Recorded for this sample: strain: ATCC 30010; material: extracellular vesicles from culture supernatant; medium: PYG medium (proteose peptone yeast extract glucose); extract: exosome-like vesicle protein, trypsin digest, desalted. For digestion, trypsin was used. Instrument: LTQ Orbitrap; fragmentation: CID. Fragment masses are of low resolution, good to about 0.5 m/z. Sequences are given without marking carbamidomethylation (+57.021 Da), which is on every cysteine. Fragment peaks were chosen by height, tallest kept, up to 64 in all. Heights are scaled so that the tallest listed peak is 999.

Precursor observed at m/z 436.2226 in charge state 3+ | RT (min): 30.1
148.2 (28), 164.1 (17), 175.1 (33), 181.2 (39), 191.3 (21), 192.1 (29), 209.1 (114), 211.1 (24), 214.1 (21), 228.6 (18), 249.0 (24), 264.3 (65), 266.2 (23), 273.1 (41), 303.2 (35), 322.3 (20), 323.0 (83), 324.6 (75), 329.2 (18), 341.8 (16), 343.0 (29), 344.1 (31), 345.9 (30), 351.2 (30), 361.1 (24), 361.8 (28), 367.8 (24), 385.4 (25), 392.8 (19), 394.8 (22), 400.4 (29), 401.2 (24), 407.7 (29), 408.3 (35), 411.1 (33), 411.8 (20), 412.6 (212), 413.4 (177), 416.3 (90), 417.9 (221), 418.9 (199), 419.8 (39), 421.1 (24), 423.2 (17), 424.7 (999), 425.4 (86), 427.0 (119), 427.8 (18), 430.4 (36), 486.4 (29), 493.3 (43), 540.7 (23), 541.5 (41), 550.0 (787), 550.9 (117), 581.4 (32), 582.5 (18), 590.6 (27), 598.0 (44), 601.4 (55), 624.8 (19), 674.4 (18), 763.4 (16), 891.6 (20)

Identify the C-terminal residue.
The residue is arginine (R).

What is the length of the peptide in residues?
11 residues long.

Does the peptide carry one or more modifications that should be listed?
No modification to report.

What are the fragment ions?
175.1 (y1), 303.2 (y2), 416.3 (y3), 674.4 (y5), 550.0 (y9^2+), 412.6 (y10^3+), 209.1 (b2), 266.2 (b3), 323.0 (b4)

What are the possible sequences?
AHGGYFEELKR - confident, 99%

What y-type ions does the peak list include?
y1, y2, y3, y5, y9 and y10.